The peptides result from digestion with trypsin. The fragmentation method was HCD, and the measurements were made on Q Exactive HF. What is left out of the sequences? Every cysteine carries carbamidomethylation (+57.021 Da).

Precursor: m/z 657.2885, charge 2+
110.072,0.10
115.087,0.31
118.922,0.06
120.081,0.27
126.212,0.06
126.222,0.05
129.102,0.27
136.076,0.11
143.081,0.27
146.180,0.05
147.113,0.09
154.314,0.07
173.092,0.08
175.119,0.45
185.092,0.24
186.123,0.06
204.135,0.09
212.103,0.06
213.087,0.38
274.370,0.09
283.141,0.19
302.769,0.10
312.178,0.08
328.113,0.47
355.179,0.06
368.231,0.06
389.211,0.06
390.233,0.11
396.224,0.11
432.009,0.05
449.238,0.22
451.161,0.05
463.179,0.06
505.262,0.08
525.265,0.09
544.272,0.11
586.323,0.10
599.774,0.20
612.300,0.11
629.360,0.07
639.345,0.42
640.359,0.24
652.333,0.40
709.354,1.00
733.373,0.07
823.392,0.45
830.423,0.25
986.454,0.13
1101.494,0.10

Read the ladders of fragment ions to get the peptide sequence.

From precursor m/z 657.2885 and charge 2+, the neutral mass comes to 1312.562 Da.

We read the y series from the C-terminus, starting from water plus a proton (19.018):
y1 175.119: +156.101 = R
y2 312.178: +137.059 = H
y3 449.238: +137.060 = H
y4 612.300: +163.062 = Y
y5 709.354: +97.054 = P
y6 823.392: +114.038 = N
y7 986.454: +163.062 = Y
y8 1101.494: +115.040 = D
MH+ exceeds the last y ion by 212.08, corresponding to a gap that may be D + P (this step gives no order)

From a start of one proton (1.007), the b ions read from the N-terminal end:
b2 213.087: +212.080 = a gap that may be D + P (this step gives no order)
b3 328.113: +115.026 = D

So far the sequence reads {212.080}DYNPYHHR, with masses in place of the unread parts.

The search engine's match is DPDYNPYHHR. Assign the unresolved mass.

212.080 = DP (calculated 212.080)
Calculated mass 1312.558 Da; observed 1312.562 Da.

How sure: 0.99
Ion assignments:
imm(H) 110.07
imm(Y) 136.08
y1+ 175.12
a2+ 185.09
internal NP 212.10
b2+ 213.09
y2+ 312.18
b3+ 328.11
y5++ 355.18
y3+ 449.24
y9++ 599.77
y4+ 612.30
y5+ 709.35
y6+ 823.39
y7+ 986.45
y8+ 1101.49